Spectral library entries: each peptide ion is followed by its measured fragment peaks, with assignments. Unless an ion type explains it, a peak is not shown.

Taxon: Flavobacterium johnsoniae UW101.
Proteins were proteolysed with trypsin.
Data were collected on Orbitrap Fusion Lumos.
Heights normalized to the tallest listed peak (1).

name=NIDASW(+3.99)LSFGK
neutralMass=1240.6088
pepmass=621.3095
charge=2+
120.08=0.084 "Imm-F"
129.10=0.075 "y1-H2O"
147.11=0.067 "y1"
183.11=0.125 "LS-H2O internal"
186.12=0.034 "y2-H2O"
200.14=1.000 "a2"
201.12=0.025 "LS internal"
204.13=0.099 "y2"
211.11=0.027 "b2-NH3"
228.13=0.174 "b2"
229.12=0.030 "ID internal"
235.11=0.027 "SF internal"
274.10=0.024 "DAS internal"
278.11=0.081 "SW(+3.99) internal"
326.13=0.025 "b3-NH3"
343.16=0.069 "b3"
349.15=0.024 "ASW(+3.99) internal"
351.20=0.124 "y3"
391.20=0.033 "SW(+3.99)L internal"
438.23=0.282 "y4"
464.18=0.055 "DASW(+3.99) internal"
551.32=0.096 "y5"
724.37=0.024 "y6-NH3"
741.39=0.080 "y6"
828.42=0.101 "y7"
899.46=0.147 "y8"
996.48=0.055 "y9-H2O"
1014.49=0.528 "y9"
Probability correct: 0.90